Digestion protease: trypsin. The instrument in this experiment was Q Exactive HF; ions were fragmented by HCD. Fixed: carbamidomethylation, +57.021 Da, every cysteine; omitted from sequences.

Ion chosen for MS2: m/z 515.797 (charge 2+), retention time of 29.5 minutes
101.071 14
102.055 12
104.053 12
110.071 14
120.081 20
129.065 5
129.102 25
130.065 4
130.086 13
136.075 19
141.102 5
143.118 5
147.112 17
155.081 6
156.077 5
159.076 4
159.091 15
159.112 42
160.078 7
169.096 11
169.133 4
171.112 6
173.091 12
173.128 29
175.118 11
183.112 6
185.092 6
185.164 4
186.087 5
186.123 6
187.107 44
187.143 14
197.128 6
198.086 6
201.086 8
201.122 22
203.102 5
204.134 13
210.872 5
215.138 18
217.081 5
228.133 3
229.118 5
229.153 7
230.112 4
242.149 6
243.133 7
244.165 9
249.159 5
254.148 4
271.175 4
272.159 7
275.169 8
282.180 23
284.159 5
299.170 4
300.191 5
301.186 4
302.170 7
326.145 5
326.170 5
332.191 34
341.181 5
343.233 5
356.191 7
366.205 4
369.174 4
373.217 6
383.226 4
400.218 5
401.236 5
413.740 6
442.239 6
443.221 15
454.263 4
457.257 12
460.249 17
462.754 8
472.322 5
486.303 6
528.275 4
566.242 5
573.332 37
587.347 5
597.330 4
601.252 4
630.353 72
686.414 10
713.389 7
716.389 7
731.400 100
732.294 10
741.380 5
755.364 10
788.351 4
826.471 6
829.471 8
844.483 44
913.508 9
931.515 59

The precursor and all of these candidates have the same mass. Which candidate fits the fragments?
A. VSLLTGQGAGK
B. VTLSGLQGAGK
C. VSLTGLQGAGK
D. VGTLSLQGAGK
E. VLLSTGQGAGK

Selected: C, VSLTGLQGAGK. Ion types: b and y; matched: 11 for A, 10 for B, 14 for C, 7 for D and 6 for E.

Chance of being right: 99%
Peak annotations:
731.400,y8
630.353,y7
931.515,y10
187.107,b2
844.483,y9
159.112,a2
573.332,y6
332.191,y4
173.128,SL-CO internal
129.102,y1-H2O
282.180,b3-H2O
201.122,SL internal
215.138,LT internal
147.112,y1
460.249,y5
443.221,y5-NH3
187.143,LT-CO internal
101.071,imm(Q)
130.086,y1-NH3
204.134,y2
457.257,y10-H2O^2
169.096,b2-H2O
913.508,y10-H2O
275.169,y3
272.159,LTG internal
302.170,SLT internal
356.191,GLQG internal
713.389,y8-H2O
413.740,y9-H2O^2
171.112,GL internal
197.128,LT-H2O internal
186.123,y2-H2O
242.149,LQ internal
826.471,y9-H2O
183.112,SL-H2O internal
143.118,GL-CO internal
284.159,SLT-H2O internal
300.191,b3
400.218,TGLQ internal
186.087,QG internal
401.236,b4
129.065,GA internal
383.226,b4-H2O
254.148,LTG-H2O internal
159.076,TG internal
366.205,y8^2
299.170,GLQ internal